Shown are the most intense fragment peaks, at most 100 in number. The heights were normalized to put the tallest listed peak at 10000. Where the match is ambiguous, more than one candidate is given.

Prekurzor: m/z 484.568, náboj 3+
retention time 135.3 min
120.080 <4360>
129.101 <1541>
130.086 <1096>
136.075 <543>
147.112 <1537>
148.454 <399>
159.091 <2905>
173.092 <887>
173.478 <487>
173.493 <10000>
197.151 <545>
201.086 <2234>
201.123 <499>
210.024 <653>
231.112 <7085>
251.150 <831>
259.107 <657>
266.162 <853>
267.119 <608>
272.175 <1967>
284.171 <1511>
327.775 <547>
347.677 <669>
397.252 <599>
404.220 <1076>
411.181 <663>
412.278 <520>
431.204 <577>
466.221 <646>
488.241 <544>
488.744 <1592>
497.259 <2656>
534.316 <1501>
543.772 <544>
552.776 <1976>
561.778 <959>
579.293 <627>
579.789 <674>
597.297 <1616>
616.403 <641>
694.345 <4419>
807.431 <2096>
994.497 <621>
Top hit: (pyro)-QFAEWIC(cam)HLHK
Confidence in the match: 99%
Matched intensity: 68%; Bonds covered: 9 of 10; Precursor neutral mass: 1450.682 Da; Residues the ladder does not order: Q1-F2
Fragment matches: 147.11 (y1), 284.17 (y2), 397.25 (y3), 534.32 (y4), 694.35 (y5), 347.68 (y5^2), 807.43 (y6), 404.22 (y6^2), 497.26 (y7^2), 561.78 (y8^2), 597.30 (y9^2), 259.11 (b2), 129.10 (y1-H2O), 130.09 (y1-NH3), 266.16 (y2-H2O), 488.74 (y7-NH3^2), 552.78 (y8-H2O^2), 231.11 (a2), 173.09 (internal-AE-CO), 201.09 (internal-AE), 251.15 (internal-HL), 411.18 (internal-IC(cam)H), 120.08 (imm(F)), 159.09 (imm(W))

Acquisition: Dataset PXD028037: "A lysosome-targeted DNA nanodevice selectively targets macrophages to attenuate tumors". This sample is of Mus musculus origin. Protease used: trypsin. Tandem mass spectra were obtained on Orbitrap Fusion Lumos by means of HCD fragmentation.